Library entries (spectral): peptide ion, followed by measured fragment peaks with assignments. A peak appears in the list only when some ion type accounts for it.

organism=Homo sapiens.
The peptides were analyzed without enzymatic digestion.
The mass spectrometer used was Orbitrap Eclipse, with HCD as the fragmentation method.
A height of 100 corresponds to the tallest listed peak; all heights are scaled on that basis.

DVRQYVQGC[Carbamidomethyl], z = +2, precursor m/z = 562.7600
133.042 18 imm(C(cam))
136.075 9 imm(Y)
179.048 100 y1
187.107 14 a2
236.069 89 y2
346.118 25 y3-H2O
347.103 22 y3-NH3
364.130 13 y3
371.202 17 b3
482.235 8 b4-NH3
499.260 17 b4
547.299 7 int. VRQY
634.328 24 a5
662.324 51 b5
733.395 44 a6
761.390 80 b6
861.451 26 a7
889.445 90 b7
910.411 9 y7
918.477 10 a8
946.464 28 b8
How sure: very strong, 99%

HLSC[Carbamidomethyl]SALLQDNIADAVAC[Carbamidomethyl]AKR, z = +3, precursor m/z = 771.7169
175.119 20 y1
223.152 19 a2
251.149 27 b2
605.317 33 y5
656.279 33 b6
704.395 17 y6
769.367 66 b7
775.414 44 y7
882.439 30 b8
890.450 48 y8
961.490 100 y9
1239.588 26 b11
How sure: very strong, 99%

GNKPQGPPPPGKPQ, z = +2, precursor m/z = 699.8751
127.086 4 int. GP-CO
130.048 4 y1-NH3
147.075 18 y1
155.080 7 int. GP
226.117 30 y2-H2O
244.128 100 y2
252.133 5 int. GPP
272.171 30 a3
282.155 7 b3-H2O
349.186 4 int. GPPP
380.226 34 int. PPGK
526.290 12 y5
550.294 8 y11++
574.333 20 int. PPPPGK
623.353 24 y6
720.403 15 y7
817.457 20 y8
874.481 14 y9
1027.513 5 b11
1099.588 35 y11
1155.624 36 b12
How sure: very strong, 99%